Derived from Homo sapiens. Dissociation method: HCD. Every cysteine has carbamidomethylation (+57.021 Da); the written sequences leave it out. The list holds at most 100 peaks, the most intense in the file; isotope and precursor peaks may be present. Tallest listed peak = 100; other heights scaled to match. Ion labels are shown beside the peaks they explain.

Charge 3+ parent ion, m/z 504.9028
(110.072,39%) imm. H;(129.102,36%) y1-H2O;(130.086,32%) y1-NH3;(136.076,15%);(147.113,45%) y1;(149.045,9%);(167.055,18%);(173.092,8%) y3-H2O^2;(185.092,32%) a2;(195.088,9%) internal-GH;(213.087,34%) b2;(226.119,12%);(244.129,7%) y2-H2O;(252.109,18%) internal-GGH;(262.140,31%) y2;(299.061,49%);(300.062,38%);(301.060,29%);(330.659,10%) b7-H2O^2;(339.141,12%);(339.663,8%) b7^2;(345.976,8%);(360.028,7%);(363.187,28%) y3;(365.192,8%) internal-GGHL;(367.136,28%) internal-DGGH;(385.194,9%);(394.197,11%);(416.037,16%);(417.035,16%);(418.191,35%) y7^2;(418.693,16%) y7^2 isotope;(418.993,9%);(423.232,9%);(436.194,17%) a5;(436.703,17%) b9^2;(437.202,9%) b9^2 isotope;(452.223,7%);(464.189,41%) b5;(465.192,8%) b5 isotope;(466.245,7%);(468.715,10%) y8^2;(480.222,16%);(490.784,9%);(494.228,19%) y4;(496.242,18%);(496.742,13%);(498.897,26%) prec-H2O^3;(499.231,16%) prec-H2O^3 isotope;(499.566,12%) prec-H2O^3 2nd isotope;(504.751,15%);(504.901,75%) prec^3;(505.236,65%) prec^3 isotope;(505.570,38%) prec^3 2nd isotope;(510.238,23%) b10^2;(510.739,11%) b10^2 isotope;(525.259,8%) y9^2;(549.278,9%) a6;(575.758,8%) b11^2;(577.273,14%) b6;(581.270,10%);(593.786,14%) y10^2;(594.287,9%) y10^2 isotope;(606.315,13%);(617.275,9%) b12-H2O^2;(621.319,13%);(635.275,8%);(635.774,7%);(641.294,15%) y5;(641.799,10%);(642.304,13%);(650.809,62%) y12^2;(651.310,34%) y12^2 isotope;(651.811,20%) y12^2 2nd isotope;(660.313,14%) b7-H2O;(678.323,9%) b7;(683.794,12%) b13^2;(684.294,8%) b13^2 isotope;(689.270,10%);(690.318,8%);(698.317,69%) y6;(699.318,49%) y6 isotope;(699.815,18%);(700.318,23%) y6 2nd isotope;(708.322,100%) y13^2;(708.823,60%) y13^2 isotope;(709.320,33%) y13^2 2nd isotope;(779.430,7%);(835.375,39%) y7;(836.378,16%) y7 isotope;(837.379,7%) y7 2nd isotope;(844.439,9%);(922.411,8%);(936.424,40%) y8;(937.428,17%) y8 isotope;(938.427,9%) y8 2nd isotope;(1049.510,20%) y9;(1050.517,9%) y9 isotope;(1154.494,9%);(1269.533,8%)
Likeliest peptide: PDGGHLTHGFMTDK
Estimated confidence: 99%
Mass error: +2.5 ppm
Intensity explained: 75%
Protein's organism: Homo sapiens
Order not fixed by the main ion series: none